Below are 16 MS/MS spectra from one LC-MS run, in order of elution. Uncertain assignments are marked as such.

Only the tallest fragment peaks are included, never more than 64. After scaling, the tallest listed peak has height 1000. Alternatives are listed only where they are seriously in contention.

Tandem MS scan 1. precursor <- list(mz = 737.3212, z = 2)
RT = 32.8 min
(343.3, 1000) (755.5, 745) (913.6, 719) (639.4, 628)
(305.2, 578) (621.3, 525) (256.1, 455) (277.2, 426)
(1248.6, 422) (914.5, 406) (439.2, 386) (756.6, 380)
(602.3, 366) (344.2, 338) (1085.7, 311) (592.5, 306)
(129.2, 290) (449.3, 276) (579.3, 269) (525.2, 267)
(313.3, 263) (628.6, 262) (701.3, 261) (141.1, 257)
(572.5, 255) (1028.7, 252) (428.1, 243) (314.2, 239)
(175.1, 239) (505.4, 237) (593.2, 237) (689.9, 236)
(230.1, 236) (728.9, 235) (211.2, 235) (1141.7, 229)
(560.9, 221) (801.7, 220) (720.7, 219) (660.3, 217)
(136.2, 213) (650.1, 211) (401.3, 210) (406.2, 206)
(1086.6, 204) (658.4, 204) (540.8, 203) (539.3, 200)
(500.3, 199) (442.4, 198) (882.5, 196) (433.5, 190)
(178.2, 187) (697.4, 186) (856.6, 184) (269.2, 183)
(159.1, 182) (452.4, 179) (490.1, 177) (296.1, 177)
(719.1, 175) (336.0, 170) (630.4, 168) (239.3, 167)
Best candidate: ASDN(deam)GDGTYSVTGTK
Estimated probability: 95%
Monoisotopic mass: 1472.6267 Da | Backbone bonds with an ion: 9 of 14 | Observed mass: 1472.628 Da | Stretches of unproven order: A1-S2, D3-N4, G5-D6, G13-K15
Peak annotations: 129.2 (y1-18), 136.2 (Imm-Y), 141.1 (b2-18), 159.1 (b2), 256.1 (b3-18), 305.2 (y3), 406.2 (y4), 505.4 (y5), 592.5 (y6), 658.4 (y13^2), 701.3 (b8-18), 755.5 (y7), 756.6 (y7+i), 856.6 (y8), 882.5 (b9), 913.6 (y9), 914.5 (y9+i), 1085.7 (y11), 1086.6 (y11+i)

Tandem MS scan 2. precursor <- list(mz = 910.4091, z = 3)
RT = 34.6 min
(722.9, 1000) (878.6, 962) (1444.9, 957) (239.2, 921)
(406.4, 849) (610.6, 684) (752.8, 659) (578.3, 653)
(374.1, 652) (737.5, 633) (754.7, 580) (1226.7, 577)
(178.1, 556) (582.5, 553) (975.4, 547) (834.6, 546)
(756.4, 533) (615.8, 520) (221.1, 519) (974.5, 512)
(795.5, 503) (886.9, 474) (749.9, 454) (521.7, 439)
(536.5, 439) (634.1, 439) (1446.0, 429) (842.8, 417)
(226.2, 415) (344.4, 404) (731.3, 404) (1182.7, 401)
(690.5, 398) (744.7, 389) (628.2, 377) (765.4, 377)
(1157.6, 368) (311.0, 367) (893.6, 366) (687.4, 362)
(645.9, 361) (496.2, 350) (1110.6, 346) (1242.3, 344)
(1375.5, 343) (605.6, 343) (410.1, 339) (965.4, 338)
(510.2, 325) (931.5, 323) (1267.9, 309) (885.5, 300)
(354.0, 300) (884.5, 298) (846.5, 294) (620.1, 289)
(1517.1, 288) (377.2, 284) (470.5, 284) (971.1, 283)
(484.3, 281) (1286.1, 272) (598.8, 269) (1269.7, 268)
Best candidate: GDDN(deam)KNSGDAPAAAPGNNETTEPVGTTK
Estimated probability: 15%
Not ruled out: GDDNKN(deam)SGDAPAAAPGNNETTEPVGTTK (confidence 10%)
Observed mass: 2728.205 Da
Peak annotations under the best match: 406.4 (y4), 598.8 (b13-18^2), 722.9 (y14^2), 731.3 (y7), 834.6 (b18^2), 971.1 (y20^2), 975.4 (b10), 1444.9 (y14), 1446.0 (y14+i)

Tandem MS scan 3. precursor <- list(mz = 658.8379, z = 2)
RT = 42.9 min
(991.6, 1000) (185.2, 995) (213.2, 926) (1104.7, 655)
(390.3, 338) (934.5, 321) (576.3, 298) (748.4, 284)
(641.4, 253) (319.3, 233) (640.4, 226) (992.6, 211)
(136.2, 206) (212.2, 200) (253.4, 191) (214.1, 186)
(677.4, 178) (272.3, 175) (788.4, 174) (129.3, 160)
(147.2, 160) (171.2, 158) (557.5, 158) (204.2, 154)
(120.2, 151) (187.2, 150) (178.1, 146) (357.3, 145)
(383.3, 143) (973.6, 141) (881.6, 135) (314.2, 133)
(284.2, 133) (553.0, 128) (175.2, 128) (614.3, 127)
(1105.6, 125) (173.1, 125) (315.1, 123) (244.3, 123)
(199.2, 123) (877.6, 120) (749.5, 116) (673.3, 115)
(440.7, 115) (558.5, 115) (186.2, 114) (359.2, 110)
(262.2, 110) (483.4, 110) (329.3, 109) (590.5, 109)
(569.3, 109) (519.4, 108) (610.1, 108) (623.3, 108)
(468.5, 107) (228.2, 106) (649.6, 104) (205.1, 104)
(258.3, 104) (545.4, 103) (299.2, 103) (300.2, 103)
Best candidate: VLLGGEATGEAN(deam)GK
Estimated probability: 98%
Monoisotopic mass: 1315.6620 Da | Backbone bonds with an ion: 11 of 13 | Observed mass: 1315.661 Da | Stretches of unproven order: V1-L2, G5-E6
Peak annotations: 147.2 (y1), 185.2 (a2), 187.2 (y2-17), 204.2 (y2), 213.2 (b2), 319.3 (y3), 383.3 (b4), 390.3 (y4), 519.4 (y5), 553.0 (y12^2), 569.3 (b6), 576.3 (y6), 640.4 (b7), 677.4 (y7), 748.4 (y8), 749.5 (y8+i), 934.5 (y10), 991.6 (y11), 992.6 (y11+i), 1104.7 (y12), 1105.6 (y12+i)

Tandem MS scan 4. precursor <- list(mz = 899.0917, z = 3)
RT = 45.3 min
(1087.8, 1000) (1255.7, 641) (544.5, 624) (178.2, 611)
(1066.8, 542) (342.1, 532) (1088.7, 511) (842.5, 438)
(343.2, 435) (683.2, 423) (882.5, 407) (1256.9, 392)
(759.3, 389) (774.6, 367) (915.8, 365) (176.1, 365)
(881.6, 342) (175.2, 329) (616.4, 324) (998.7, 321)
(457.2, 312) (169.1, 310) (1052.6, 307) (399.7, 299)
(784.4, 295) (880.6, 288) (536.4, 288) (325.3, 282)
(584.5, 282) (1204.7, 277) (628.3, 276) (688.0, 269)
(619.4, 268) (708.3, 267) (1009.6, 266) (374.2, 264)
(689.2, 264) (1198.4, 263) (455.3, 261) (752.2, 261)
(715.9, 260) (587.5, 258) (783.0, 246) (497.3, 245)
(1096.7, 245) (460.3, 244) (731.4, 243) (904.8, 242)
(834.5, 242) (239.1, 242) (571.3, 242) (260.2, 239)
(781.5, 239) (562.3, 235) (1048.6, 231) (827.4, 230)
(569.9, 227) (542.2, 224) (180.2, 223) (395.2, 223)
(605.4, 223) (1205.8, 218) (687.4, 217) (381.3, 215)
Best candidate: SSGAAPTPANTPSDNAPAPSESAGVANAGK at M+1
Estimated probability: 90%
Monoisotopic mass: 2693.2529 Da | Backbone bonds with an ion: 9 of 29 | Observed mass: 2694.253 Da (M+1 peak) | Stretches of unproven order: G3-A5, P6-P12, S13-A16, P17-A18, P19-E21, G24-V25, A26-K30
Peak annotations: 175.2 (b2), 374.2 (b5), 460.3 (y5), 616.4 (y7), 687.4 (y8), 774.6 (y9), 1052.6 (b12), 1087.8 (y12), 1088.7 (y12+i), 1255.7 (y14), 1256.9 (y14+i)

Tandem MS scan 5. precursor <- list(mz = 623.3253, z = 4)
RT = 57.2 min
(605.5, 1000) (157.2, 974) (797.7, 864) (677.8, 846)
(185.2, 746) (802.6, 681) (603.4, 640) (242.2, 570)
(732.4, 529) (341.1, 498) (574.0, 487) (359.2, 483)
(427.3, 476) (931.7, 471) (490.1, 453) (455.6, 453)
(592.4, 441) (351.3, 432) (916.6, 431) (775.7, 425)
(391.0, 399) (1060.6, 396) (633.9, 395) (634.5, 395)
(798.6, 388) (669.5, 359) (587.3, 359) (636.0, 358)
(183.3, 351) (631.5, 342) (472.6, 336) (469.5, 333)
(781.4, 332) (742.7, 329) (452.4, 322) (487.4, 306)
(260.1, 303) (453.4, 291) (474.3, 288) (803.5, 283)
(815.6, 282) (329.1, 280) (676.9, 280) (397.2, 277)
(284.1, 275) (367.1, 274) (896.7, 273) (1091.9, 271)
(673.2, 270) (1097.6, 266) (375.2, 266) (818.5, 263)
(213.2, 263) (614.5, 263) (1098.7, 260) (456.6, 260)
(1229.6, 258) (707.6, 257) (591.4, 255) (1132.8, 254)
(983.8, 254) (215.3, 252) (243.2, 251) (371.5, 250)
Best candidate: IQM(ox)LASHNLLSPAN(deam)GEPNVKPSR
Estimated probability: 55%
Not ruled out: IQM(ox)LASHNLLSPANGEPN(deam)VKPSR (confidence 15%); IQM(ox)LASHN(deam)LLSPANGEPNVKPSR (confidence 10%)
Observed mass: 2489.272 Da
Peak annotations under the best match: 157.2 (y1-18), 242.2 (b2), 359.2 (y3), 487.4 (y4), 633.9 (y12^2), 677.8 (y13^2), 797.7 (y7), 798.6 (y7+i), 983.8 (y9)

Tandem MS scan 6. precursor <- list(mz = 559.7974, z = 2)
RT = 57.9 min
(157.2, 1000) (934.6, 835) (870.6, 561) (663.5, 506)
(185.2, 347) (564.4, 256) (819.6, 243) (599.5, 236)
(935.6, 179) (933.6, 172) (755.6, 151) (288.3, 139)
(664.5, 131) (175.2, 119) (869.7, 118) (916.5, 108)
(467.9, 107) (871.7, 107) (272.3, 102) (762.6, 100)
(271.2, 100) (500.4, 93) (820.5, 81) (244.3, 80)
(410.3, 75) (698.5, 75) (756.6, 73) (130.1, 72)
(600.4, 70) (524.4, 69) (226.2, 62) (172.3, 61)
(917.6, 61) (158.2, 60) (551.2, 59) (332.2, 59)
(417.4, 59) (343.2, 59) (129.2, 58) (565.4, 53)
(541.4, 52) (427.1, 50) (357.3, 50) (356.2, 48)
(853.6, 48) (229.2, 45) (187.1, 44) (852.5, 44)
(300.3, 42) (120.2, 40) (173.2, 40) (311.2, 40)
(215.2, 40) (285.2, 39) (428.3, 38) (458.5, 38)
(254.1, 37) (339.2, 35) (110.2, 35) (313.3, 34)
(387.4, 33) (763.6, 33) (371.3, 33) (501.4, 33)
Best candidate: ALN(deam)GVVM(ox)ELR
Estimated probability: 99%
Monoisotopic mass: 1117.5801 Da | Backbone bonds with an ion: 9 of 9 | Observed mass: 1117.580 Da | Stretches of unproven order: none
Peak annotations: 157.2 (a2), 175.2 (y1), 185.2 (b2), 271.2 (y2-17), 272.3 (a3), 288.3 (y2), 300.3 (b3), 339.2 (b4-18), 357.3 (b4), 410.3 (y7^2), 417.4 (y3), 467.9 (y8^2), 524.4 (y9^2), 564.4 (y4), 565.4 (y4+i), 663.5 (y5), 664.5 (y5+i), 762.6 (y6), 763.6 (y6+i), 819.6 (y7), 820.5 (y7+i), 916.5 (y8-18 or a9), 934.6 (y8), 935.6 (y8+i)

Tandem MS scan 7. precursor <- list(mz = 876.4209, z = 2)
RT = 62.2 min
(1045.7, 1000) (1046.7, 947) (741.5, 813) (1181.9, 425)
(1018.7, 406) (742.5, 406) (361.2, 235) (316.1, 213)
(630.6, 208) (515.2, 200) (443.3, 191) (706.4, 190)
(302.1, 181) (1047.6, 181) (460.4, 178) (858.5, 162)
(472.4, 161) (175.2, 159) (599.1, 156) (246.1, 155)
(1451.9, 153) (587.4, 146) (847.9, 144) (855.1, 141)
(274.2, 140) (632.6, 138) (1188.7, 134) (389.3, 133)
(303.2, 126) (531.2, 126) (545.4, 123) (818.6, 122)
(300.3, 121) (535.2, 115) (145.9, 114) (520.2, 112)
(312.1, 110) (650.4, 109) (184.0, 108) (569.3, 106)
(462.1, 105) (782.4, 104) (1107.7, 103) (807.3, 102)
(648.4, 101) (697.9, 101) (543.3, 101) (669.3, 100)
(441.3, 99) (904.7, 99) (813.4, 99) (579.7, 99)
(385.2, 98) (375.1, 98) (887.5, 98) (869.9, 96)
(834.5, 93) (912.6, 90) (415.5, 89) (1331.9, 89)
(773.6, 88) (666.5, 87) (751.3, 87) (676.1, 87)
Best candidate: GAN(deam)GGGGVYNYPALAGNAK
Estimated probability: 90%
Monoisotopic mass: 1750.8275 Da | Backbone bonds with an ion: 9 of 18 | Observed mass: 1750.827 Da | Stretches of unproven order: G1-G4, P12-L14, G16-K19
Peak annotations: 389.3 (y4), 443.3 (y5-17), 460.4 (y5), 472.4 (b7), 543.3 (a8), 697.9 (y14^2), 706.4 (a9), 741.5 (y8), 742.5 (y8+i), 887.5 (y9-17), 904.7 (y9), 1018.7 (y10), 1181.9 (y11), 1451.9 (y15)

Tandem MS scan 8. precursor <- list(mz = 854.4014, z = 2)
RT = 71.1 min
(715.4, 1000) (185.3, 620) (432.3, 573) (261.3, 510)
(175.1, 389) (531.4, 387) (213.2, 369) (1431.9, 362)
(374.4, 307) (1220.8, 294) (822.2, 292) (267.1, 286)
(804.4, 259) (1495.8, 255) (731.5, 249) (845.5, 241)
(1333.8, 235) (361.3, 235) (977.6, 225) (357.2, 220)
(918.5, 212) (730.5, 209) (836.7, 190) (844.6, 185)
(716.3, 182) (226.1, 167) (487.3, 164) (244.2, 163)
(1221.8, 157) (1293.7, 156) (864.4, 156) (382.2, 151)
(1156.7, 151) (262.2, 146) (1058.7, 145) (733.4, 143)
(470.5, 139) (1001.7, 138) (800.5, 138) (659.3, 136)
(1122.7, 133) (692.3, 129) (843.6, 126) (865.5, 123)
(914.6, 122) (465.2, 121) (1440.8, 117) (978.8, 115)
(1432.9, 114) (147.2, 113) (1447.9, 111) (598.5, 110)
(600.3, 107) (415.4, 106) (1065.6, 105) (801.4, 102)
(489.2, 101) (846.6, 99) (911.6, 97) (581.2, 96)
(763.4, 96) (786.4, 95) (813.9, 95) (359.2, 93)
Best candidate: HEDM(ox)YTAINELINK at M+1
Estimated probability: 85%
Monoisotopic mass: 1705.7981 Da | Backbone bonds with an ion: 10 of 13 | Observed mass: 1706.788 Da (M+1 peak) | Stretches of unproven order: H1-E2, M4-Y5, N9-E10
Peak annotations: 147.2 (y1), 244.2 (y2-17), 261.3 (y2), 267.1 (b2), 374.4 (y3), 382.2 (b3), 487.3 (y4), 598.5 (y5-18), 692.3 (b5), 730.5 (y6), 843.6 (y7), 864.4 (b7), 914.6 (y8), 977.6 (b8), 978.8 (b8+i), 1220.8 (b10), 1221.8 (b10+i), 1333.8 (b11), 1440.8 (y12)

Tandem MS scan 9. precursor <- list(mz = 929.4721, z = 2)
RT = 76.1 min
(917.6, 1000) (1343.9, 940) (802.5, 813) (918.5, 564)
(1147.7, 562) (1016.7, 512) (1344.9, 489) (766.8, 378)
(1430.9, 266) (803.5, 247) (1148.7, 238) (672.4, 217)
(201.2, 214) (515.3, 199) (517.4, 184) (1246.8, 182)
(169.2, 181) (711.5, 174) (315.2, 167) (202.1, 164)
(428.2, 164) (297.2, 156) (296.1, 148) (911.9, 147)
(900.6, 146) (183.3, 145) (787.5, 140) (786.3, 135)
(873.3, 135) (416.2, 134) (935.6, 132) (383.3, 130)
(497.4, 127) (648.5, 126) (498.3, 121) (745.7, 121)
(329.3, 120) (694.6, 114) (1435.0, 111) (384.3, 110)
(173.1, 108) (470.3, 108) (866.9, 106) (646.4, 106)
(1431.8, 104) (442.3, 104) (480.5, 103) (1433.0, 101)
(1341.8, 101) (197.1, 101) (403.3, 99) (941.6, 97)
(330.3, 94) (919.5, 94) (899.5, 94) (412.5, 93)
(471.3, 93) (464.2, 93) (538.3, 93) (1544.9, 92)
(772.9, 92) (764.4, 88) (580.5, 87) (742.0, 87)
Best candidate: LSLNSPVMVN(deam)GVETSPGR
Estimated probability: 95%
Monoisotopic mass: 1856.9302 Da | Backbone bonds with an ion: 15 of 17 | Observed mass: 1856.930 Da | Stretches of unproven order: P16-R18
Peak annotations: 173.1 (a2), 183.3 (b2-18), 201.2 (b2), 329.3 (y3), 416.2 (y4), 428.2 (b4), 497.4 (b5-18), 515.3 (b5), 517.4 (y5), 646.4 (y6), 672.4 (y13^2), 694.6 (b7-17), 711.5 (b7), 745.7 (y7), 802.5 (y8), 803.5 (y8+i), 873.3 (y17^2), 899.5 (y9-18), 900.6 (y9-17), 917.6 (y9), 918.5 (y9+i), 941.6 (b9), 1016.7 (y10), 1147.7 (y11), 1148.7 (y11+i), 1246.8 (y12), 1341.8 (b13), 1343.9 (y13), 1344.9 (y13+i), 1430.9 (y14), 1431.8 (y14+i), 1544.9 (y15)

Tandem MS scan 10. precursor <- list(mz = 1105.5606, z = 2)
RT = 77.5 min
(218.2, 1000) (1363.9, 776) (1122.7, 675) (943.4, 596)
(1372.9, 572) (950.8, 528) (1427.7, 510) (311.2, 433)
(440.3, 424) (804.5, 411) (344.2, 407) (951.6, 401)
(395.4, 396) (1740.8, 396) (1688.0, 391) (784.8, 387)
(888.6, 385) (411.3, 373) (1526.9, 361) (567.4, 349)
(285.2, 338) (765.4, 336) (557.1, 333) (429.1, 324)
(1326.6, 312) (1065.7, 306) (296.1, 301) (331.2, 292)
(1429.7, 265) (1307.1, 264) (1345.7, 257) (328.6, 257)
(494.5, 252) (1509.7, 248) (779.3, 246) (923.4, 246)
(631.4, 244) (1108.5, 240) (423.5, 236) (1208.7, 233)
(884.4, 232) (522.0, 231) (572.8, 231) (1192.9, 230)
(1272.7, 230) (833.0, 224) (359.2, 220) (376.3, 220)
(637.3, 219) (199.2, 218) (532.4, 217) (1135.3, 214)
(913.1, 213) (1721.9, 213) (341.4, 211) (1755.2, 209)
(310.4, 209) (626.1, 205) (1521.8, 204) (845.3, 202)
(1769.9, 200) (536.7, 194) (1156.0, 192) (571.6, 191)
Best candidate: IITIGSVVGTM(ox)GN(deam)GGQANYAAAK
Estimated probability: 80%
Not ruled out: IITIGSVVGTM(ox)GNGGQ(deam)ANYAAAK (confidence 10%)
Observed mass: 2209.107 Da
Peak annotations under the best match: 199.2 (a2), 218.2 (y2), 310.4 (b3-18), 328.6 (b3), 423.5 (b4-18), 567.4 (b6-18), 637.3 (y6), 950.8 (y10), 951.6 (y10+i), 1065.7 (y11), 1122.7 (y12), 1427.7 (y15), 1526.9 (y16), 1688.0 (b18), 1769.9 (y19)

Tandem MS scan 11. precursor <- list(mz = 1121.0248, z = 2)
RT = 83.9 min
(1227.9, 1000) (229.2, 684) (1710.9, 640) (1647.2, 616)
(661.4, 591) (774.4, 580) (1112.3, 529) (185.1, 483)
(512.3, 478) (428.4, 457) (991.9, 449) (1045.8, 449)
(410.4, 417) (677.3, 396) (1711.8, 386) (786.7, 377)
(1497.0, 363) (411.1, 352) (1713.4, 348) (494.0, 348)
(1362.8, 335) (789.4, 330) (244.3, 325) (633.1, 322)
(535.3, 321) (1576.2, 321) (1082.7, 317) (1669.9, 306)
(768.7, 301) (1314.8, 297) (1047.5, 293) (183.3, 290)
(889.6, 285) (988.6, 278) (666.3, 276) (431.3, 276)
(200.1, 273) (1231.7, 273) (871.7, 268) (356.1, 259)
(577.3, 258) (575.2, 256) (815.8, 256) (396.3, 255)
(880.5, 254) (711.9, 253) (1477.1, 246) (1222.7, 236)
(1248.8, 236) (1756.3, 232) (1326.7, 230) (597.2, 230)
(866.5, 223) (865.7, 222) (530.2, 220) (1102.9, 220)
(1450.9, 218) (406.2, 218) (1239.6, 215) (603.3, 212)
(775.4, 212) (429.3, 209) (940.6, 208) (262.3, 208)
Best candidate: VEVTTPEEYM(ox)GDVIGDLNSR at M+1
Estimated probability: 90%
Monoisotopic mass: 2239.0314 Da | Backbone bonds with an ion: 8 of 19 | Observed mass: 2240.035 Da (M+1 peak) | Stretches of unproven order: V1-E2, V3-T4, P6-Y9, M10-G11, D12-V13, G15-N18, S19-R20
Peak annotations: 229.2 (b2), 262.3 (y2), 429.3 (b4), 512.3 (b5-18), 530.2 (b5), 597.2 (y11^2), 661.4 (y6), 774.4 (y7), 775.4 (y7+i), 988.6 (y9), 1710.9 (y15), 1711.8 (y15+i)

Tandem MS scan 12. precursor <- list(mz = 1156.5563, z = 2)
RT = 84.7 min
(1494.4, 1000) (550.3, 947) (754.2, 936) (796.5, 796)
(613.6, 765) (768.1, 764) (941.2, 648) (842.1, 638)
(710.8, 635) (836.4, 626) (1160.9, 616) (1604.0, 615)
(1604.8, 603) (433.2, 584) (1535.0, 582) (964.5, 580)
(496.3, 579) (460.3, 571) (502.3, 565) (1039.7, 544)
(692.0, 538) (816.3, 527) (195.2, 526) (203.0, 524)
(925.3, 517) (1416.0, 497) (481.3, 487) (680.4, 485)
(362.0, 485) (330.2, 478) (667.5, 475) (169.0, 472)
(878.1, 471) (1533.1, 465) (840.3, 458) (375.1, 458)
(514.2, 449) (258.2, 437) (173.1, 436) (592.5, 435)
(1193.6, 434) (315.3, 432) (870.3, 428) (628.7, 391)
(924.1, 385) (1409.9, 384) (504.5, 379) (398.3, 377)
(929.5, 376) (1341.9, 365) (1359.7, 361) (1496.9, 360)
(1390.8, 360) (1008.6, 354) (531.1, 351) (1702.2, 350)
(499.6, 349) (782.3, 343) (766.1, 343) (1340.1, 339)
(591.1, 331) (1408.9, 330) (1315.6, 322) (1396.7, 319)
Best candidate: TSDGYALAAEATTNGAGLVADSQK at M+1
Estimated probability: 30%
Observed mass: 2311.098 Da (M+1 peak)
Peak annotations: 1160.9 (y12), 1533.1 (y16), 1604.0 (y17), 1604.8 (y17+i)

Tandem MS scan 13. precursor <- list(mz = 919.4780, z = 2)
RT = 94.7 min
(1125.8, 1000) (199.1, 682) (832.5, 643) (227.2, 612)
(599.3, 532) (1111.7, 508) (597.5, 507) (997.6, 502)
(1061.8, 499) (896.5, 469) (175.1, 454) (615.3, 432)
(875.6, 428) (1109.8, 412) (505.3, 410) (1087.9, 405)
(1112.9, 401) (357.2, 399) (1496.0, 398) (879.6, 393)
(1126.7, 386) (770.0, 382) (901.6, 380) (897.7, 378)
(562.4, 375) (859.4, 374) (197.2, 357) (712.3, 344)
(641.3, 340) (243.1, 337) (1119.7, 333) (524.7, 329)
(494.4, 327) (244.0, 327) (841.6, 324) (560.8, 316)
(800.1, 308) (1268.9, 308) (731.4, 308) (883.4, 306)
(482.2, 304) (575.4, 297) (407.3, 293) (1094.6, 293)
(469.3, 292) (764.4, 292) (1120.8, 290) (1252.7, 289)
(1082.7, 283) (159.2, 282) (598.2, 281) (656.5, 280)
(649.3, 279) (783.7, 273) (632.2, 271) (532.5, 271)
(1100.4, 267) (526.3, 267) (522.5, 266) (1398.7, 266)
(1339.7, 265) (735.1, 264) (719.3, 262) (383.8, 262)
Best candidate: EIVQELGATLAYGM(ox)VAR at M+1
Estimated probability: 99%
Monoisotopic mass: 1835.9451 Da | Backbone bonds with an ion: 7 of 16 | Observed mass: 1836.941 Da (M+1 peak) | Stretches of unproven order: E1-I2, Q4-E5, L6-A8, A11-A16
Peak annotations: 175.1 (y1), 243.1 (b2), 599.3 (b5), 712.3 (y6 or b6), 783.7 (y7), 896.5 (y8), 997.6 (y9), 1125.8 (y11 or b11), 1496.0 (y14)

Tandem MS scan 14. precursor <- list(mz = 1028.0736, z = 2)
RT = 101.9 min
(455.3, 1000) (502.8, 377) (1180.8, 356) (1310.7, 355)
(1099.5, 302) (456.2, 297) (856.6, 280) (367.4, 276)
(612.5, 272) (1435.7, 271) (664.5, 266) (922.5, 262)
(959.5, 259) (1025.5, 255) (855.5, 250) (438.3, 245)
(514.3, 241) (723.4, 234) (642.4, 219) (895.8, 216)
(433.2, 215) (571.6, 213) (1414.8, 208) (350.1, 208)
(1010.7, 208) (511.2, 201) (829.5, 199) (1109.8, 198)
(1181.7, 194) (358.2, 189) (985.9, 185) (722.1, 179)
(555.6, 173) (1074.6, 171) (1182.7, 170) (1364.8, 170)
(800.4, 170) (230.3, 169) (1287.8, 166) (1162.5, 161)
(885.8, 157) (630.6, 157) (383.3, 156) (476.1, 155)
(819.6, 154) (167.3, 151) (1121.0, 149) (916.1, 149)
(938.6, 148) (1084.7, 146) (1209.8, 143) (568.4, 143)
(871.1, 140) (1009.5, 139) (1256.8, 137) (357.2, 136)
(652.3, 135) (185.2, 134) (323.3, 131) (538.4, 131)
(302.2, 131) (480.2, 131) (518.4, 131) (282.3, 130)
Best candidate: LSTTSGITIGIDDIVLPPNK at M+1
Estimated probability: 85%
Monoisotopic mass: 2053.1307 Da | Backbone bonds with an ion: 7 of 19 | Observed mass: 2054.133 Da (M+1 peak) | Stretches of unproven order: L1-T3, T4-I9, G10-I11, D13-V15, P18-K20
Peak annotations: 302.2 (b3), 358.2 (y3), 438.3 (y4-17), 455.3 (y4), 456.2 (y4+i), 568.4 (y5), 642.4 (b7-18), 856.6 (b9-18), 895.8 (y8), 1010.7 (y9), 1180.8 (y11), 1181.7 (y11+i), 1256.8 (b13-18)

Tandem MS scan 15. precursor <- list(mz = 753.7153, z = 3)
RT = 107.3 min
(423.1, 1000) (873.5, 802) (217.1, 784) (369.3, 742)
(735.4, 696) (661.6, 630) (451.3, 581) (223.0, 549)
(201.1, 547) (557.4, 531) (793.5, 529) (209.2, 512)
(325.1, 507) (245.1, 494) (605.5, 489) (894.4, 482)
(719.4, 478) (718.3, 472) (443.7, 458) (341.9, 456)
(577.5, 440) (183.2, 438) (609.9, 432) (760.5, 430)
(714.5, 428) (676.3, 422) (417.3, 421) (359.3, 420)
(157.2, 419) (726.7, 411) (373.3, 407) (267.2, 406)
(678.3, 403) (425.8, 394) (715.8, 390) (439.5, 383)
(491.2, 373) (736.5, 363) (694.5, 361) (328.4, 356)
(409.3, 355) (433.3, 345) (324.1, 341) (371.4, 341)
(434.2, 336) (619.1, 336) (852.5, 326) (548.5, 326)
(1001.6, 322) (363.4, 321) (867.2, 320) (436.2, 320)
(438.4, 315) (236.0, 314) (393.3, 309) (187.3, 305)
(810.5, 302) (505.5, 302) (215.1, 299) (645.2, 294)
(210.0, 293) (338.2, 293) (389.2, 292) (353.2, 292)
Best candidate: VVIFGGGN(deam)GAPFFTTDTTSTLR
Estimated probability: 65%
Observed mass: 2258.124 Da
Peak annotations: 389.2 (y3), 577.5 (y5), 645.2 (y11^2), 678.3 (y6), 793.5 (y7), 873.5 (b10), 894.4 (y8)

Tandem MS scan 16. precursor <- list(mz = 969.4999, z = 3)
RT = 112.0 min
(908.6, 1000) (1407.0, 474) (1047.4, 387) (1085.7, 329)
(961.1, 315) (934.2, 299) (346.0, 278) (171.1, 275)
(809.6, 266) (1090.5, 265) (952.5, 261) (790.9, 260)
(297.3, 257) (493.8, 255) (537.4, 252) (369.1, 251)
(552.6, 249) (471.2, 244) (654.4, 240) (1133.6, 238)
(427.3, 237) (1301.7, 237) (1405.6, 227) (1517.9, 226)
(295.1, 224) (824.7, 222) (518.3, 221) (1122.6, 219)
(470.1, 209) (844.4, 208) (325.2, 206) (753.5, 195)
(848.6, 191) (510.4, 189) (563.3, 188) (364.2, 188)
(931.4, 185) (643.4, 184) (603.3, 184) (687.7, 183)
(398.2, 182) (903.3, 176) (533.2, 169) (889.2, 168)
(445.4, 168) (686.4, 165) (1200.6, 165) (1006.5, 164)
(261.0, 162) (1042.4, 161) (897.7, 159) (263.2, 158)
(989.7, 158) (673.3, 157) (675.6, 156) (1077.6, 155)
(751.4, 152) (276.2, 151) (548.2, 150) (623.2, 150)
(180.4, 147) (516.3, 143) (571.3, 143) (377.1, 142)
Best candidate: AVIAYSEGVEASLPLPADTLVEQETFR at M+1
Estimated probability: 55%
Observed mass: 2905.478 Da (M+1 peak)
Peak annotations: 171.1 (b2), 518.3 (b5), 809.6 (y6), 908.6 (y16^2 or y7), 934.2 (b19-18^2), 1090.5 (b11), 1122.6 (y9), 1405.6 (y12)

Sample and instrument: The proteins were cleaved with trypsin. Precursors were fragmented using HCD. Fragment masses are of low resolution, good to about 0.5 m/z.